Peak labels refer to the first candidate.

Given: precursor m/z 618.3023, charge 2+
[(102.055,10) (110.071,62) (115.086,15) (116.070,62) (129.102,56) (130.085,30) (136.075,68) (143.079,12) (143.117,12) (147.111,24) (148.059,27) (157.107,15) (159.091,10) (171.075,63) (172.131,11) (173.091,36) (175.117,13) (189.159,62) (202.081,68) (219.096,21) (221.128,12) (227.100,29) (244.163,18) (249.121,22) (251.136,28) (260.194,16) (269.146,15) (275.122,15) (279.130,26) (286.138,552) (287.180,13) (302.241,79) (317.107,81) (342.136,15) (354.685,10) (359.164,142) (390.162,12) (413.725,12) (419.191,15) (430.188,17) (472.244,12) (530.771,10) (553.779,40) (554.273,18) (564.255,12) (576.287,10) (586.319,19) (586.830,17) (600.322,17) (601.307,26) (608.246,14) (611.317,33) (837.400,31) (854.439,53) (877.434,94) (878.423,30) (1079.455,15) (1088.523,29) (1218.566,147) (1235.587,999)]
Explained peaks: 1235.587 (precursor), 359.164 (b3), 877.434 (y7), 136.075 (Y immonium), 854.439 (b7), 611.317 (b5-NH3), 148.059 (y1), 219.096 (y2), 342.136 (b3-NH3), 608.246 (y5), 472.244 (b4), 102.055 (E immonium), 354.685 (b6-NH3++)
Putative IDs:
1. RSDLRPEYAE (highly likely)
PTMs: none
Molecular formula: C52H82N16O19
Matched intensity: 44%
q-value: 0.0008
Protein: H(+)-transporting V0 sector ATPase subunit E (DASC09_040180, A0AAV5QPA5)
Residues: 63-72
Neutral mass: 1234.590 Da
Residues the ladder does not order: R1-D3, P6-E7

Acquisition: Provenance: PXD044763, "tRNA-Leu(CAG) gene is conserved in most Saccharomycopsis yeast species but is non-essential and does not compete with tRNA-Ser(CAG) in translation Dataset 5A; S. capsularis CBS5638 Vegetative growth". Biological source: Saccharomycopsis capsularis. Protease for the digest: trypsin. The instrument was Q Exactive. The peak lists were processed by MaxQuant, which moves fragments of known charge to their 1+ m/z.